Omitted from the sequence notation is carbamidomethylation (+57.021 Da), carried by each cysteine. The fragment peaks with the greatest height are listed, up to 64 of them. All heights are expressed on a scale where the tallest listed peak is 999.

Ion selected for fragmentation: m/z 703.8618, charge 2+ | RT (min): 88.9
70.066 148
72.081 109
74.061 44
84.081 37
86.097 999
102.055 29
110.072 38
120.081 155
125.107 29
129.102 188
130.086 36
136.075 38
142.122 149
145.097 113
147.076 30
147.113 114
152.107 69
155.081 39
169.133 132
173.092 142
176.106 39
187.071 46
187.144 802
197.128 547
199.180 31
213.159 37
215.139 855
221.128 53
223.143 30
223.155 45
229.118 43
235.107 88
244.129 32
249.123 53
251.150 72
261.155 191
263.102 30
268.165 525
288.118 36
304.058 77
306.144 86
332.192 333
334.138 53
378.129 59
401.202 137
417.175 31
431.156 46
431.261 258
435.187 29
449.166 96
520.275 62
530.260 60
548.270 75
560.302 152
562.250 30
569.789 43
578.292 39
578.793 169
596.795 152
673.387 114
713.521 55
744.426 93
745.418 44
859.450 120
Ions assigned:
m/z 147.113: y1
m/z 261.155: y2
m/z 332.192: y3
m/z 431.261: y4
m/z 560.302: y5
m/z 673.387: y6
m/z 744.426: y7
m/z 859.450: y8
m/z 596.795: y11++
m/z 215.139: b2
m/z 401.202: b4
m/z 548.270: b5
m/z 129.102: y1-H2O
m/z 130.086: y1-NH3
m/z 244.129: y2-NH3
m/z 197.128: b2-H2O
m/z 268.165: b3-H2O
m/z 530.260: b5-H2O
m/z 187.144: a2
m/z 520.275: a5
m/z 145.097: int(TA-CO)
m/z 155.081: int(TA-H2O)
m/z 173.092: int(TA)
m/z 187.071: int(AD)
m/z 229.118: int(EV)
m/z 235.107: int(DF-CO)
m/z 263.102: int(DF)
m/z 288.118: int(TAD)
m/z 334.138: int(ADF)
m/z 378.129: int(DFD)
m/z 435.187: int(TADF)
m/z 449.166: int(ADFD)
m/z 72.081: V immonium
m/z 74.061: T immonium
m/z 84.081: K-NH3 immonium
m/z 86.097: L/I immonium
m/z 102.055: E immonium
m/z 120.081: F immonium
Candidate: LTADFDALEVANK
How sure: secure, 99%
Lower-ranked matches: none in contention
Modifications: none
Chemical formula: C62H99N15O22
Precursor error: +0.1 ppm
Intensity explained: 81%
Cleavages seen: 10 of 12
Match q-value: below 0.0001
From protein: Large subunit ribosomal protein L23 (CNAG_03053, J9VGW3)
Observed mass: 1405.709 Da
Residues whose order the peaks leave open: L1-T2, A3-D4

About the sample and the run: Organism: Cryptococcus neoformans VNI. Sample details: strain: clinical isolate 2807 (VNI); material: cytoplasmic protein extract of yeast cells; medium: minimal medium. Proteins were subjected to digestion with trypsin. MS/MS acquired on Q Exactive HF.